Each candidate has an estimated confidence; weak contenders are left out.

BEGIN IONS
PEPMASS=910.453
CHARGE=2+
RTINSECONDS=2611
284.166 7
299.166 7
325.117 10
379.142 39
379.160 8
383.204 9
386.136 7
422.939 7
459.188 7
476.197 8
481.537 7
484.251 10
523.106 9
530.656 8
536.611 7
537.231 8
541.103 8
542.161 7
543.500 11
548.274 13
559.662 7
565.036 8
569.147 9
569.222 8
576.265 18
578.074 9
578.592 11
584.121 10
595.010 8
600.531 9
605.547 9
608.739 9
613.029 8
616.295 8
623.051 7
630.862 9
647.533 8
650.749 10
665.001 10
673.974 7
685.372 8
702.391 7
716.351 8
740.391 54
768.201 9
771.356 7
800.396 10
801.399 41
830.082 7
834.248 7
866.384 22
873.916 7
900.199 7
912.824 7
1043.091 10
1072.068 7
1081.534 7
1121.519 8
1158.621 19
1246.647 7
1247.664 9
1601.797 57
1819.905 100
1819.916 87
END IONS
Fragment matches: {"379.142": "b3", "383.204": "y3-H2O", "476.197": "b4", "740.391": "y6", "801.399": "y14²⁺", "866.384": "b8", "1158.621": "y10", "1601.797": "y14", "1819.905": "precursor"}
Best hit: FAC[Carbamidomethyl]PVSGFTIPEIEPR
Est. probability: 90%
Also possible: none
Mods: carbamidomethylation on C3
Elemental formula: C83H126N20O24S
Share of listed intensity explained: 39%
Backbone bonds with an ion: 6 of 15
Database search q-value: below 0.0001
Protein match: UvrABC system protein A (uvrA, P0C0Z2)
Protein positions: 272-287
Neutral mass: 1818.891 Da

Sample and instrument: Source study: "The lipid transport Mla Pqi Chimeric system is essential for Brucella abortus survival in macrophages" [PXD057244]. organism=Brucella abortus. The study characterises Mpc, a lipid transport complex with homology to the Mla and Pqi systems, in Brucella abortus, looking at its roles in envelope stress tolerance, macrophage survival and outer membrane vesicle lipid composition. This proteomics dataset is a Strep-tag pull-down of MpcA from a strain carrying chromosomal MpcA-StrepTag, used to identify its interaction partners. Conditions of this sample: material: cell lysate; extract: Strep-tag affinity pull-down of MpcA (MagStrep XT beads). The peptides come from proteins digested with trypsin. Measured on timsTOF Pro.